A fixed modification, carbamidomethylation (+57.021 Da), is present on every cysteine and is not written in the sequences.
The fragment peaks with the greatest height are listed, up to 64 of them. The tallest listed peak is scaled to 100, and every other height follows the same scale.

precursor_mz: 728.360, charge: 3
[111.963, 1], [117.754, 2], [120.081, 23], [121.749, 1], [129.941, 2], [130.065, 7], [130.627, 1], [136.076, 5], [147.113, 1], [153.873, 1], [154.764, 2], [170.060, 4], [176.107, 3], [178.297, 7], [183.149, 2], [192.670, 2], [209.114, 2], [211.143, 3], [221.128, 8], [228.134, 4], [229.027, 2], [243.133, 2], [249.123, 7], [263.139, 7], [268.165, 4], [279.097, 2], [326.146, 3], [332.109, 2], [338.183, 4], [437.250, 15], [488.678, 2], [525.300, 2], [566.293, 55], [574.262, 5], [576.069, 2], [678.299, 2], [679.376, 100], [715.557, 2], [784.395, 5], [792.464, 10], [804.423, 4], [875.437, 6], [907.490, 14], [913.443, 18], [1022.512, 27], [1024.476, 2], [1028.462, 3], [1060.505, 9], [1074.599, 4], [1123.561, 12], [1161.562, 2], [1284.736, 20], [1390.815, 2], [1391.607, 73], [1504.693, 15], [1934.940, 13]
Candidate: FTTSHPIEFTDDIIEVYR
Est. probability: 99%
Alternatives: none
Molecular formula: C100H147N23O32; Calculated mass: 2182.0582 Da; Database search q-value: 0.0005; Neutral mass: 2182.058 Da; Residues whose order the peaks leave open: F1-T2, T3-H5, P6-I7, Y17-R18
Fragment assignments:
[111.963, 1] "none", [117.754, 2] "none", [120.081, 23] "imm(F)", [121.749, 1] "none", [129.941, 2] "none", [130.065, 7] "none", [130.627, 1] "none", [136.076, 5] "imm(Y)", [147.113, 1] "none", [153.873, 1] "none", [154.764, 2] "none", [170.060, 4] "none", [176.107, 3] "none", [178.297, 7] "none", [183.149, 2] "PI-28 internal", [192.670, 2] "none", [209.114, 2] "none", [211.143, 3] "PI internal", [221.128, 8] "a2", [228.134, 4] "none", [229.027, 2] "none", [243.133, 2] "IE internal", [249.123, 7] "b2", [263.139, 7] "VY internal", [268.165, 4] "none", [279.097, 2] "none", [326.146, 3] "TSH internal", [332.109, 2] "TDD internal", [338.183, 4] "y2", [437.250, 15] "y3", [488.678, 2] "none", [525.300, 2] "none", [566.293, 55] "y4", [574.262, 5] "b5", [576.069, 2] "none", [678.299, 2] "none", [679.376, 100] "y5", [715.557, 2] "none", [784.395, 5] "b7", [792.464, 10] "y6", [804.423, 4] "none", [875.437, 6] "none", [907.490, 14] "y7", [913.443, 18] "b8", [1022.512, 27] "y8", [1024.476, 2] "none", [1028.462, 3] "none", [1060.505, 9] "b9", [1074.599, 4] "none", [1123.561, 12] "y9", [1161.562, 2] "b10", [1284.736, 20] "none", [1390.815, 2] "none", [1391.607, 73] "b12", [1504.693, 15] "b13", [1934.940, 13] "y16"

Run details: Peptides were generated by digestion with trypsin. Instrument = Orbitrap Fusion Lumos. Charge deconvolution was applied to those fragments whose charge was readable.